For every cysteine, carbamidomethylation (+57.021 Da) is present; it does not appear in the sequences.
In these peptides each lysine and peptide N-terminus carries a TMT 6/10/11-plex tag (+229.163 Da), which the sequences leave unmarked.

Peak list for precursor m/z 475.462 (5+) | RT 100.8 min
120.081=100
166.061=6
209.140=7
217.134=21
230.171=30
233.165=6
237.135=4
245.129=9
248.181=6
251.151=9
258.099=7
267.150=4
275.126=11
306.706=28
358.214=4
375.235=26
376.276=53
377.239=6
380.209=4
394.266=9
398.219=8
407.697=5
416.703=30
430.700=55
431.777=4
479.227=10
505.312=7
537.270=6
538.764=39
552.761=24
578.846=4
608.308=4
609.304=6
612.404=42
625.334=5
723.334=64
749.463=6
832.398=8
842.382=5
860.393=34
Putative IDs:
#1 FCADHPFLFFIHHVK, high
Modifications: only the fixed ones; Elemental formula: C110[13C]8H167N25[15N]2O23S; Theoretical neutral mass: 2372.2658 Da; Matched intensity: 83%; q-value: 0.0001
Interpreted peaks:
120.08	Imm-F
209.14	int(HV-CO)
217.13	int(PF-CO)
230.17	intact tag
237.14	int(HV)
245.13	int(PF)
251.15	int(IH)
275.13	int(HH)
306.71	y3^2+
358.21	int(PFL)
375.24	y4^2+
376.28	y1
377.24	b1
398.22	int(FIH)
430.70	b5^2+
431.78	y5^2+
479.23	b6^2+
505.31	y6^2+
537.27	b2
552.76	b7^2+
578.85	y7^2+
608.31	b3
609.30	b8^2+
612.40	y3
723.33	b4
749.46	y4
832.40	a5
842.38	b5-H2O
860.39	b5

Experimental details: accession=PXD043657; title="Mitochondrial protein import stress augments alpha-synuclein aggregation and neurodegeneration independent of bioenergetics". Organism(s): Mus musculus. Cleavage enzyme: trypsin. Source instrument: Orbitrap Fusion Lumos.